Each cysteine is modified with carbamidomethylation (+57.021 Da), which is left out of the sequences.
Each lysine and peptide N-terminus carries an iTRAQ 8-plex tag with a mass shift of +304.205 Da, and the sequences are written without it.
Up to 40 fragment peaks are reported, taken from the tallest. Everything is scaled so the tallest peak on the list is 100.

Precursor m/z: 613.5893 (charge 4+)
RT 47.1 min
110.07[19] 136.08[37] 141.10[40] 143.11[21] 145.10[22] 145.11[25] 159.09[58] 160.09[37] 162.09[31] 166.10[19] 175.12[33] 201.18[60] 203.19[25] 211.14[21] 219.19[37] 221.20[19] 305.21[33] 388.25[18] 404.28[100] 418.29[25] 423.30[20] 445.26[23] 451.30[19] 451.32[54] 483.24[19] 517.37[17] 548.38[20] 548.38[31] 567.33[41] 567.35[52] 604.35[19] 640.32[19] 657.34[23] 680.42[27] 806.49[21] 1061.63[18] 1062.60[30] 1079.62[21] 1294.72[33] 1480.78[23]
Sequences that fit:
* VYIGSFWSQPLLVPDNRR: 99%
Modifications: only the fixed ones | Chemical formula: C107[13C]7H175N30[15N]O29 | Theoretical neutral mass: 2450.3377 Da | Matched intensity: 46% | Bonds covered: 10 of 17 | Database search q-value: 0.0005 | Protein match: EH domain-containing protein 2 (Ehd2, Q8BH64) | Location: 252-269 | Organism: Mus musculus | Measured neutral mass: 2450.328 Da
Ion assignments:
110.07[19][unknown] 136.08[37][imm. Y] 141.10[40][unknown] 143.11[21][unknown] 145.10[22][unknown] 145.11[25][unknown] 159.09[58][imm. W] 160.09[37][unknown] 162.09[31][unknown] 166.10[19][unknown] 175.12[33][y1] 201.18[60][unknown] 203.19[25][unknown] 211.14[21][internal PL] 219.19[37][unknown] 221.20[19][unknown] 305.21[33][unknown] 388.25[18][unknown] 404.28[100][b1] 418.29[25][unknown] 423.30[20][internal PLLV] 445.26[23][y3] 451.30[19][unknown] 451.32[54][unknown] 483.24[19][unknown] 517.37[17][unknown] 548.38[20][unknown] 548.38[31][unknown] 567.33[41][unknown] 567.35[52][b2] 604.35[19][y10^2] 640.32[19][y5-NH3] 657.34[23][y5] 680.42[27][b3] 806.49[21][unknown] 1061.63[18][y9-H2O] 1062.60[30][y9-NH3] 1079.62[21][y9] 1294.72[33][y11] 1480.78[23][y12]

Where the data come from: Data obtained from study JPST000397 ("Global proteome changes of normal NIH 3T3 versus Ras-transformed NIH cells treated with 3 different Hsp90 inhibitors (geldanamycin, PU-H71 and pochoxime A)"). Species of origin: Mus musculus. Experimental condition: material: cultured fibroblast cells; time: 24 h treatment; medium: DMEM with 10% fetal bovine serum; mixed in run: normal NIH-3T3 and Ras-transformed NIH-3T3 cells treated with vehicle (DMSO), geldanamycin, PU-H71 or pochoxime A. Cleavage enzyme: trypsin. MS instrument: TripleTOF 5600.